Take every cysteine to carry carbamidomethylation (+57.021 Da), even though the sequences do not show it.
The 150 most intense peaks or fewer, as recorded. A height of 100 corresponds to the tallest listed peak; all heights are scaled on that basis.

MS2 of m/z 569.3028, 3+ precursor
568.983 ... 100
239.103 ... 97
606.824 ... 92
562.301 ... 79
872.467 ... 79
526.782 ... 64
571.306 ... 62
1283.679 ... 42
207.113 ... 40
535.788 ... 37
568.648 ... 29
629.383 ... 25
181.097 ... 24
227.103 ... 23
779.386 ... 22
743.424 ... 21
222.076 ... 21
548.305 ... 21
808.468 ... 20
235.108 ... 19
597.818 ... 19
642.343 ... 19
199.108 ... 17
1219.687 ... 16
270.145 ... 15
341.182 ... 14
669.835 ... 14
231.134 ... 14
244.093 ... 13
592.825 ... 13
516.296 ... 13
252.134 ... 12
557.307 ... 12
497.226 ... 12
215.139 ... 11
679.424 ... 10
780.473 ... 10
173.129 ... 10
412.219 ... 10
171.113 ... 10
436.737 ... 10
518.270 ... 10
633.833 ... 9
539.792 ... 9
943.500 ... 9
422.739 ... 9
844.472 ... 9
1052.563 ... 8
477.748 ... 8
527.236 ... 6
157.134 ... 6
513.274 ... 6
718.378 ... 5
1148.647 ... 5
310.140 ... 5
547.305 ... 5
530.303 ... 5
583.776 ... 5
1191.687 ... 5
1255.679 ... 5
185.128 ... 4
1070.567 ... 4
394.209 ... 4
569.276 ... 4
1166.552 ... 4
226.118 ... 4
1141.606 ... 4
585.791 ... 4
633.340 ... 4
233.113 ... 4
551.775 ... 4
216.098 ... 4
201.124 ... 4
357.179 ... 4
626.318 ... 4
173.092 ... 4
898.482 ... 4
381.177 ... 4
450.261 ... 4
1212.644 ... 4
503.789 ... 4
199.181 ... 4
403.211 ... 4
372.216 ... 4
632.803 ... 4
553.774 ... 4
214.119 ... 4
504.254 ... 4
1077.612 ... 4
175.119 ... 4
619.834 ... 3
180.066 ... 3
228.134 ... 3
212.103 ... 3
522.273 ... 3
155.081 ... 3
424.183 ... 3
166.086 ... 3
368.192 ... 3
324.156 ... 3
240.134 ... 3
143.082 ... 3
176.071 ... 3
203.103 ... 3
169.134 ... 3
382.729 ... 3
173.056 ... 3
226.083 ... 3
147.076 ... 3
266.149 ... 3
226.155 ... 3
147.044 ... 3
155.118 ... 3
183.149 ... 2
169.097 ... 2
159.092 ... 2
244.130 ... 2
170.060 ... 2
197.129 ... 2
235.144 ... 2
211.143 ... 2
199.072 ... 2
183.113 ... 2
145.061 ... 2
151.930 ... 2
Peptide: VM(ox)RIINEPTAAAIAYG (prob. 99%)
Error: -0.2 ppm | Bond coverage: 11 of 15 | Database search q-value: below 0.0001 | Protein: Endoplasmic reticulum chaperone BiP (Hspa5, P20029) | Protein's organism: Mus musculus | Neutral mass: 1704.887 Da | Residues whose order the peaks leave open: V1-R3, P8-T9, Y15-G16
Peak assignments: 143.082 (int AA); 155.081 (int TA-H2O); 157.134 (int AI-CO); 171.113 (int PT-CO); 173.092 (int TA); 181.097 (int PT-H2O); 183.113 (b2-CH4SO); 185.128 (int AI); 199.108 (int PT); 207.113 (int AY-CO); 214.119 (int AAA); 216.098 (int NE-CO); 226.083 (int NE-H2O); 226.118 (int TAA-H2O); 227.103 (int EP); 228.134 (int IN); 235.108 (int AY); 239.103 (y2); 244.093 (int NE); 244.130 (int TAA); 252.134 (int PTA-H2O); 270.145 (int PTA); 310.140 (y3); 341.182 (int PTAA); 357.179 (int INE); 372.216 (b6²⁺); 403.211 (b3); 412.219 (int PTAAA); 436.737 (b7²⁺); 516.296 (b4); 526.782 (b9-H2O²⁺); 535.788 (b9²⁺); 562.301 (b10-H2O²⁺); 571.306 (b10²⁺); 597.818 (b11-H2O²⁺); 606.824 (b11²⁺); 629.383 (b5); 633.340 (b12-H2O²⁺); 633.833 (b12-NH3²⁺); 642.343 (b12²⁺); 679.424 (b6-CH4SO); 743.424 (b6); 808.468 (b7-CH4SO); 844.472 (a7); 872.467 (b7); 1052.563 (b9-H2O); 1070.567 (b9); 1077.612 (b10-CH4SO); 1141.606 (b10); 1148.647 (b11-CH4SO); 1212.644 (b11); 1219.687 (b12-CH4SO); 1255.679 (a12); 1283.679 (b12)

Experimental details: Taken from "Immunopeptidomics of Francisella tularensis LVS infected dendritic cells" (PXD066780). Data were acquired on peptides that had not been treated with a protease. The peptides were measured on Q Exactive.